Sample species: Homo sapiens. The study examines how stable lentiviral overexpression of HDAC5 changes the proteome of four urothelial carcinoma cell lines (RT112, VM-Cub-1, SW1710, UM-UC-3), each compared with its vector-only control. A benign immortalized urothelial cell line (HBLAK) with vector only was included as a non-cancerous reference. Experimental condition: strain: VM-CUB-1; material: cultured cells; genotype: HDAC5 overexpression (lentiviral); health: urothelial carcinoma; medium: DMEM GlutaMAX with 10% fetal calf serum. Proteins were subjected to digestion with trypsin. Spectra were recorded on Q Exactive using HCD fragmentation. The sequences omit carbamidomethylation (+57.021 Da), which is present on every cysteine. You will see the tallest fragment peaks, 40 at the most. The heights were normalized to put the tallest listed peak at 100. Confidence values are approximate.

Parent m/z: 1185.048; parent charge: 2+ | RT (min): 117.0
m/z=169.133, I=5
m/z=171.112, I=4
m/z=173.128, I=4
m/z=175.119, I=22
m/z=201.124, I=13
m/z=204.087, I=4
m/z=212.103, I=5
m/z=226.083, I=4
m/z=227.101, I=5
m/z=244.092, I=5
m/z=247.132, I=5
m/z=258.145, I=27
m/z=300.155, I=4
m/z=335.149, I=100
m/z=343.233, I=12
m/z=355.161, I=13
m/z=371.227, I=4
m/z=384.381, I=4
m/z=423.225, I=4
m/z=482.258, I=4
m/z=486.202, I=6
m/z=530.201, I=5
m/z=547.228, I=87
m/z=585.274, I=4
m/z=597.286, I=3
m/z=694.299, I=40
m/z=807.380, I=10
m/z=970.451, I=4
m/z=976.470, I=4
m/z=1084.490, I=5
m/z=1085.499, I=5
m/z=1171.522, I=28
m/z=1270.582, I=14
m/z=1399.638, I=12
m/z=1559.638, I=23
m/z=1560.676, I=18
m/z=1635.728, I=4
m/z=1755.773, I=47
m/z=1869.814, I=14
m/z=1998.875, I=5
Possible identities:
#1 SLGIENPVCEVSNYLFPDCR - high, 99%
Explained intensity: 88%
Backbone bonds with an ion: 16 of 19
Protein: Malonyl-CoA-acyl carrier protein transacylase, mitochondrial (MCAT, Q8IVS2)
Protein's organism: Homo sapiens
Fragment assignments: 335.149 y2; 547.228 y4; 1755.773 y14; 694.299 y5; 1171.522 y9; 258.145 b3; 1559.638 y12; 175.119 y1; 1869.814 y15; 1270.582 y10; 201.124 b2; 343.233 a4; 1399.638 b13; 807.380 y6; 486.202 PVCE internal; 244.092 EN internal; 1085.499 y8 iso1; 530.201 y4-NH3; 212.103 NP internal; 1084.490 y8; 1998.875 y16; 970.451 b9; 173.128 a2; 482.258 b5-H2O; 171.112 LG internal; 226.083 EN-H2O internal; 371.227 b4; 300.155 GIE internal; 597.286 b6-NH3